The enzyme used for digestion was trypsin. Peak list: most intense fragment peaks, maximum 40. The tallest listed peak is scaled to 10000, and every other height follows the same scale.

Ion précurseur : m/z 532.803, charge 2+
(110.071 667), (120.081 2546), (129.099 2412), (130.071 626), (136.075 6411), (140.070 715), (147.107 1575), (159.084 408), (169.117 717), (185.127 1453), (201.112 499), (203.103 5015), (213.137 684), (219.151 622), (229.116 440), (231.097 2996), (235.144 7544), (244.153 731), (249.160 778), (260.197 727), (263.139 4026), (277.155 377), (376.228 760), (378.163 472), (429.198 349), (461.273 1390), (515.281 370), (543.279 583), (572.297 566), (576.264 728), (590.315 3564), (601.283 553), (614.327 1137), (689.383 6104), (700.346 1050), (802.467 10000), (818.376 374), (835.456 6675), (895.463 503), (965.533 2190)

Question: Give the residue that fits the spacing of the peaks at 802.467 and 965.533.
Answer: Peak-to-peak difference 163.066; matches tyrosine (Y), residue mass 163.063.

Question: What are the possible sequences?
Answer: VYLVESNLK
Est. probability: 99%
Could also be: -

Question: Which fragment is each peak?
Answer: immonium Y at 136.075; VE internal at 229.116; a2 at 235.144; YL-CO internal at 249.160; y2 at 260.197; b2 at 263.139; YL internal at 277.155; y4 at 461.273; y5 at 590.315; y6 at 689.383; y7 at 802.467; y8 at 965.533

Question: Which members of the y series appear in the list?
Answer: y2, y4, y5, y6, y7 and y8.

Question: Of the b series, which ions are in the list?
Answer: b2.

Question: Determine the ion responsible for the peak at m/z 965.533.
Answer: m/z 965.533 is y8: the last 8 residues (YLVESNLK), charge 1+.